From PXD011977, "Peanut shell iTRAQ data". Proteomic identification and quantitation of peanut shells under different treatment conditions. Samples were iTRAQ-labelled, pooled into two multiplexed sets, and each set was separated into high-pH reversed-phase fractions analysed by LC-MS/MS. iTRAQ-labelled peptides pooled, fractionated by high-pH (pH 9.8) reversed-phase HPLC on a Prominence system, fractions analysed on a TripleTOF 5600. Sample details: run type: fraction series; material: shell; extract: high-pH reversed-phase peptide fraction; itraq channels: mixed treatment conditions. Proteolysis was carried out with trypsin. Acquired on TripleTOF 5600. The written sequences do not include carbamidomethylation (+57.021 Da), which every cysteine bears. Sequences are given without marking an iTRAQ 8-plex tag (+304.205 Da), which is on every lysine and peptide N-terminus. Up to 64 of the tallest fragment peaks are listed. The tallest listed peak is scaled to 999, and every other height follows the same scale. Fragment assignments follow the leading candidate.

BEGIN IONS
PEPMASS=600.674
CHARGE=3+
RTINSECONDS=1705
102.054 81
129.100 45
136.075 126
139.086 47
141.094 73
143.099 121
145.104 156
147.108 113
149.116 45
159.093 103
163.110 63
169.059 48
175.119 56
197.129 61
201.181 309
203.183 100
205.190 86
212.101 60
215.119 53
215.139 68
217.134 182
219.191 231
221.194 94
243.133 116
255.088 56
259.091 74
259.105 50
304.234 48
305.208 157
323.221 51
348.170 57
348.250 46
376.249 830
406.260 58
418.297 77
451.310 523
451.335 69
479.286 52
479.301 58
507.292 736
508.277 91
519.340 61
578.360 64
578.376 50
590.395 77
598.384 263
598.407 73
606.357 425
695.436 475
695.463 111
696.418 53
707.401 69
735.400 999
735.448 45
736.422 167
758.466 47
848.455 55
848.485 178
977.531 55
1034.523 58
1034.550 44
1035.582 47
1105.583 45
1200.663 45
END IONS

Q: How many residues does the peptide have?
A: 11 residues.

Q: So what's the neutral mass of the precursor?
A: From (m/z − 1.00728) × 3 we get 1799.000 Da.

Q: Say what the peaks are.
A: 451.31 [y1] | 598.38 [y2] | 695.44 [y3] | 376.25 [b1] | 507.29 [b2] | 606.36 [b3] | 735.40 [b4] | 848.49 [b5] | 977.53 [b6] | 1034.55 [b7] | 1105.58 [b8] | 348.25 [a1] | 479.30 [a2] | 578.36 [a3] | 707.40 [a4] | 215.14 [int. EL-CO] | 243.13 [int. EL] | 102.05 [immonium E]

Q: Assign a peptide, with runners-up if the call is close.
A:
#1 AMVELEGAPFK, 0.99

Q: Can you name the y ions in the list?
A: y1, y2 and y3.

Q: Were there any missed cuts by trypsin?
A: It has none.

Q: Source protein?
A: Phosphofructokinase domain-containing protein (Ahy_B01g056073, A0A445AXV1), residues 424 to 434; it is shared, with other genes numbering 1.

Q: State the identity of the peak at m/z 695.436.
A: m/z 695.436 is identified as y3, representing the last 3 residues (PFK), charge 1+.